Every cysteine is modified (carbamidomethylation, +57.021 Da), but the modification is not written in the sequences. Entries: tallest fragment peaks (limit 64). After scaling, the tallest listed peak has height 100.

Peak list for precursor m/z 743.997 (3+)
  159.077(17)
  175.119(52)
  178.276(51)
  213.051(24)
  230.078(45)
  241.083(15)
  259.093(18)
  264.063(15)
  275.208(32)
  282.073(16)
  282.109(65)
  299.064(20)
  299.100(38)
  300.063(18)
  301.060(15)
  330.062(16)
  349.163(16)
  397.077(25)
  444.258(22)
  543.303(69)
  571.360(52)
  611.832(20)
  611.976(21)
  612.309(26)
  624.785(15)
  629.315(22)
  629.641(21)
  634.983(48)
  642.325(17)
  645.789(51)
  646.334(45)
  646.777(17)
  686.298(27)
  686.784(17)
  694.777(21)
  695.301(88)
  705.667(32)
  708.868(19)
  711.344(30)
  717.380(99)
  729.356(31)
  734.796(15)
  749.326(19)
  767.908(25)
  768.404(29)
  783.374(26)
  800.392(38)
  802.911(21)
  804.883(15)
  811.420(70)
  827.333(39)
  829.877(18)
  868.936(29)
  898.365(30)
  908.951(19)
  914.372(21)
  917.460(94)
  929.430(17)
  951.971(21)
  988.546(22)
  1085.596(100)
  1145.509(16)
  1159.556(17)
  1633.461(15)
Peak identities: 1085.596 y10 | 717.380 y13^2+ | 917.460 y17^2+ | 811.420 y15^2+ | 543.303 y10^2+ | 571.360 y5 | 230.078 b2 | 299.100 b3-H3PO4 | 705.667 y19^3+ | 275.208 y2 | 711.344 parent-H3PO4^3+ | 868.936 y16^2+ | 768.404 y14^2+ isotope | 612.309 int(PSQTTP) | 767.908 y14^2+ | 397.077 b3 | 213.051 b2-NH3 | 988.546 y9 | 914.372 b17^2+ | 802.911 y15-NH3^2+ | 611.976 y17^3+ | 951.971 y18-H3PO4^2+ | 611.832 y11^2+ | 708.868 y13-NH3^2+ | 908.951 y17-NH3^2+ | 349.163 int(PNH)
Candidate sequences:
- DNS(+79.97)PDSTPNHPSQTTPAQKK	99%
Chemical formula: C88H141N28O38P
Explained intensity: 49%
Measured neutral mass: 2228.969 Da

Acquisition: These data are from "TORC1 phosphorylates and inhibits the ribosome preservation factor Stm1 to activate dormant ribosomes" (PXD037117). Organisms in this study: Saccharomyces cerevisiae and Homo sapiens. Experimental condition: extract: phosphopeptides (Fe(III)-IMAC enrichment). The spectra were recorded on Orbitrap Fusion Lumos.